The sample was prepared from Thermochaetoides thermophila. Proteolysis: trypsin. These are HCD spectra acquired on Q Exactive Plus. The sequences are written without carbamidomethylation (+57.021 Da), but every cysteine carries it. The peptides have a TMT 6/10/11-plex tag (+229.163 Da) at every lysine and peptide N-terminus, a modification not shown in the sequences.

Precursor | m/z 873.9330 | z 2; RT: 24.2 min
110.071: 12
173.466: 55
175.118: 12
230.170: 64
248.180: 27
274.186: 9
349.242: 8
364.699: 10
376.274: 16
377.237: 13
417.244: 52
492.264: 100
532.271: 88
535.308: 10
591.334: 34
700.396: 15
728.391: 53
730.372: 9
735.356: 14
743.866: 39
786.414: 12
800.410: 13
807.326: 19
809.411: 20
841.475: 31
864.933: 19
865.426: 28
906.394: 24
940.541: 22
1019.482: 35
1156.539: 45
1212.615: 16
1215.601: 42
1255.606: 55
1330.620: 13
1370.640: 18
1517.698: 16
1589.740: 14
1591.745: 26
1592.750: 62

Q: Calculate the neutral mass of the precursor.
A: 1745.851 Da, i.e. (m/z − 1.00728) × 2.

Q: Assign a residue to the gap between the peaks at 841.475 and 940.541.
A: Spacing 99.066 -> valine (V), residue mass 99.068.

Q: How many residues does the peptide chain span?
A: Its length is 12 residues.

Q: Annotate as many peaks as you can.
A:
ion	m/z
y3	417.244
y4	532.271
y6	807.326
y7	906.394
y8	1019.482
y9	1156.539
y10	1255.606
y11	1370.640
b1	377.237
b2	492.264
b3	591.334
b4	728.391
b5	841.475
b6	940.541
b8	1215.601
b9	1330.620
b10++	743.866
b11++	800.410
b10-NH3++	735.356
a1	349.242
a4	700.396
p-H2O++	864.933
p-NH3++	865.426
imm(H)	110.071
tag ion	230.170

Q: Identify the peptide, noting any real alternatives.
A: FDVHLVCDDRLE
Estimated probability: 0.99
Could also be: n/a

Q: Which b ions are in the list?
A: b1, b2, b3, b4, b5, b6, b8, b9, b10 and b11.

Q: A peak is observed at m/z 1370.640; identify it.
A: The peak at m/z 1370.640 is y11: the last 11 residues (DVHLVCDDRLE), charge 1+.

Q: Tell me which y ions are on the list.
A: y3, y4, y6, y7, y8, y9, y10 and y11.